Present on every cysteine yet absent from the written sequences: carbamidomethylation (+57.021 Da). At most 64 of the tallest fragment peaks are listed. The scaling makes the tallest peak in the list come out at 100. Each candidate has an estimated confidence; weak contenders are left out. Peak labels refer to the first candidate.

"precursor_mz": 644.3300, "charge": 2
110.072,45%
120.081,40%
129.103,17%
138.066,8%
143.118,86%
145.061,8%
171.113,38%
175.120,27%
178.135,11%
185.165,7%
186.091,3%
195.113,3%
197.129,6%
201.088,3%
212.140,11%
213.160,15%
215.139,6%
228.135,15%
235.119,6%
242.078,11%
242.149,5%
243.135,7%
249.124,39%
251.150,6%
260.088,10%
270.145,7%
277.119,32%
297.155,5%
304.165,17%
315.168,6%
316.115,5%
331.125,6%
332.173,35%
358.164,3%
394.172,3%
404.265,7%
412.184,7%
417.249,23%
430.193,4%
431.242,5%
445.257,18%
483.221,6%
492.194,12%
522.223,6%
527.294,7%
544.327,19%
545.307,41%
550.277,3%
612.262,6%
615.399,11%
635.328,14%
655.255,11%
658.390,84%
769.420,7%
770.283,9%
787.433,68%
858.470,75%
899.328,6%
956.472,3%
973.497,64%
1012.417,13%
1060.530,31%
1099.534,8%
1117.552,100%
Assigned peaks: 1117.552 y10 | 143.118 a2 | 658.390 y5 | 858.470 y7 | 787.433 y6 | 973.497 y8 | 545.307 y4 | 171.113 b2 | 1060.530 y9 | 175.120 y1 | 417.249 y3 | 304.165 y2 | 228.135 b3 | 635.328 precursor-H2O++ | 242.078 internal GSD-H2O | 260.088 internal GSD | 1099.534 y10-H2O | 145.061 internal GS | 243.135 internal EL | 412.184 b5-H2O | 527.294 y4-H2O | 769.420 y6-H2O | 331.125 internal GSDA | 315.168 b4 | 612.262 b7-H2O | 483.221 b6-H2O | 215.139 internal EL-CO | 297.155 b4-H2O | 242.149 internal LQ | 316.115 internal DAE | 430.193 b5 | 201.088 internal AE | 956.472 y8-NH3 | 550.277 y10-H2O++
Rank 1: GLGSDAELQIER 90%
Chemical formula: C53H90N16O21
Mass error: -0.9 ppm
Intensity explained: 66%
Protein: Peptidyl-prolyl cis-trans isomerase FKBP9 (FKBP9, O95302)
Position in protein: 29-40
Taxon: Homo sapiens

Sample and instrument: Species sampled: Homo sapiens. MS/MS fragmentation: HCD.